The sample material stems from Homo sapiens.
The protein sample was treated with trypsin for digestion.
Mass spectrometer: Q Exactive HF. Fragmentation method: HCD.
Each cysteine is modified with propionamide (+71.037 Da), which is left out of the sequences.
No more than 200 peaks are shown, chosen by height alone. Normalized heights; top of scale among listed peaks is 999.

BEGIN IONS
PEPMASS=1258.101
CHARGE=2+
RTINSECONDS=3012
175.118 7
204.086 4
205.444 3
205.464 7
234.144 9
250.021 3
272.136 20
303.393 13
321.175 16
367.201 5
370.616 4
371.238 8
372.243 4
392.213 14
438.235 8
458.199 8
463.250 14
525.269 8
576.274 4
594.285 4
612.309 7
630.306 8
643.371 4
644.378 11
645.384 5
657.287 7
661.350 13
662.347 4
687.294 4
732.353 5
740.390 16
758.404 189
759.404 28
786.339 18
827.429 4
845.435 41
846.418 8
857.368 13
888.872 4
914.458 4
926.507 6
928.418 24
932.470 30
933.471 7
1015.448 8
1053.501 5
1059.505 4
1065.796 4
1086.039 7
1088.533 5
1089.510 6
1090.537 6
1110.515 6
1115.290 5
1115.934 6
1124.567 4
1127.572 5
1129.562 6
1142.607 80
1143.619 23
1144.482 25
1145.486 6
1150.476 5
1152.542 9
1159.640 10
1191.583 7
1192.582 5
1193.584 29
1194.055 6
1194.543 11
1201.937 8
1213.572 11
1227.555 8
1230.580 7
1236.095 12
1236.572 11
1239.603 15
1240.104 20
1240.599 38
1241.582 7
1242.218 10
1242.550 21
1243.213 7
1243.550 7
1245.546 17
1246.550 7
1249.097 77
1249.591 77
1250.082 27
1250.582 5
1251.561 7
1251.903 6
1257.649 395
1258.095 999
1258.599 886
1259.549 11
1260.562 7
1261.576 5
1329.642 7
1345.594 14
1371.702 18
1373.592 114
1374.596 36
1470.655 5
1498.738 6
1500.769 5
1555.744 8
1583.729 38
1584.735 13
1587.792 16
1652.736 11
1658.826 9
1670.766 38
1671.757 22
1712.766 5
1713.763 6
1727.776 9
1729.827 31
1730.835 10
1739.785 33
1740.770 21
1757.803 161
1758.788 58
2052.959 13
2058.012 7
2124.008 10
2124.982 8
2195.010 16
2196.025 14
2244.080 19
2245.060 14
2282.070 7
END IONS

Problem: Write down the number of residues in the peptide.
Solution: 25 amino acid residues.

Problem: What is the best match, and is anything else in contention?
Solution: RDGEAQEAASETQPLSSPPTAASSK
ID confidence: 99%

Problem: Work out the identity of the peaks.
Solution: y2 (234.144); b2 (272.136); y3 (321.175); int(PPTA) (367.201); y4 (392.213); int(PPTAA) (438.235); b4 (458.199); y5 (463.250); int(PPTAAS) (525.269); b6 (657.287); y7 (661.350); b13 2+ (687.294); y8-H2O (740.390); y8 (758.404); y8 isotope (759.404); b7 (786.339); y9-H2O (827.429); y9 (845.435); b8 (857.368); y10-H2O (914.458); b9 (928.418); y10 (932.470); y10 isotope (933.471); b10 (1015.448); b21-H2O 2+ (1053.501); b22-NH3 2+ (1089.510); y12 (1142.607); y12 isotope (1143.619); b11 (1144.482); b11 isotope (1145.486); b12 (1245.546); b12 isotope (1246.550); precursor-H2O 2+ (1249.097); precursor-H2O 2+ isotope (1249.591); precursor-H2O 2+ 2nd isotope (1250.082); precursor-H2O 2+ 3rd isotope (1250.582); precursor 2+ (1258.095); precursor 2+ isotope (1258.599); a13 (1345.594); y14 (1371.702); b13 (1373.592); b13 isotope (1374.596); b14 (1470.655); y15 (1500.769); a15 (1555.744); b15 (1583.729); b15 isotope (1584.735); y16 (1587.792); b16-H2O (1652.736); y17 (1658.826); b16 (1670.766); b16 isotope (1671.757); y18 (1729.827); y18 isotope (1730.835); b17-H2O (1739.785); b17 (1757.803); b20 (2052.959); y21 (2058.012); b21 (2124.008); b22 (2195.010); b22 isotope (2196.025); y23 (2244.080); b23 (2282.070)

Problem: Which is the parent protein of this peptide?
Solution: Calcineurin-binding protein cabin-1 (CABIN1, Q9Y6J0), residues 2078 to 2102.